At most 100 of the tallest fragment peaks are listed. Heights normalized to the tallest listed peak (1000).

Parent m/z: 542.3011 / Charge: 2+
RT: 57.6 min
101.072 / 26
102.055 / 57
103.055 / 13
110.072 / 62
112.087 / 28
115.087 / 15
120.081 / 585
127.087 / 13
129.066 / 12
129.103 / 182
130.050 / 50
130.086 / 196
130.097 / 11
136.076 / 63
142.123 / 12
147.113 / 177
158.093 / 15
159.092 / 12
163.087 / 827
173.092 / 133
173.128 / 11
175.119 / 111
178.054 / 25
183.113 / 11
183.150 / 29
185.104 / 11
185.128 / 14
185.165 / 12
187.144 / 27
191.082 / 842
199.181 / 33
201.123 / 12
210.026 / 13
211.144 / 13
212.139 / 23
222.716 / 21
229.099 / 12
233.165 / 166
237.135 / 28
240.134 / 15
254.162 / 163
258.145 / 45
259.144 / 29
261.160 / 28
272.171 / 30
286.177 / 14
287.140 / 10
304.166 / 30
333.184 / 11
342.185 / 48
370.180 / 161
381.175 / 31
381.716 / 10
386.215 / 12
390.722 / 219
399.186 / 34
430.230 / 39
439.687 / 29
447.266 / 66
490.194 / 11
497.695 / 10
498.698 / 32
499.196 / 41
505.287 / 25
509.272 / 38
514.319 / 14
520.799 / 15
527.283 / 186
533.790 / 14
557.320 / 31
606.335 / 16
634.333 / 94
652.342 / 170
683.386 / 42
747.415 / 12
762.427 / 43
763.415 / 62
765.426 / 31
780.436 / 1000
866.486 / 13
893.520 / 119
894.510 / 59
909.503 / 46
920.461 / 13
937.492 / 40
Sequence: (carb)-FLPRPPGEK
ID confidence: confident, 99%
Chemical formula: C50H78N14O13
Theoretical neutral mass: 1082.5873 Da
Bonds covered: 6 of 8
Protein match: H/ACA ribonucleoprotein complex subunit 1 (GAR1, Q9NY12)
Protein positions: 157-165
Organism: Homo sapiens
Observed mass: 1082.588 Da
Residues the ladder does not order: P6-E8
What each peak is:
mz,ion
147.113,y1
430.230,y4
527.283,y5
683.386,y6
780.436,y7
390.722,y7++
893.520,y8
447.266,y8++
191.082,b1
304.166,b2
557.320,b4
937.492,b8
129.103,y1-H2O
130.086,y1-NH3
258.145,y2-H2O
509.272,y5-H2O
762.427,y7-H2O
763.415,y7-NH3
381.716,y7-H2O++
920.461,b8-NH3
163.087,a1
533.790,precursor-NH3++
183.150,LP-CO internal
211.144,LP internal
254.162,PR internal
381.175,PPGE internal
505.287,PRPPG internal
634.333,PRPPGE internal
102.055,immonium E
112.087,immonium R-NH3
120.081,immonium F

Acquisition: Source organism: Homo sapiens. The protease here was trypsin. The method of fragmentation was HCD.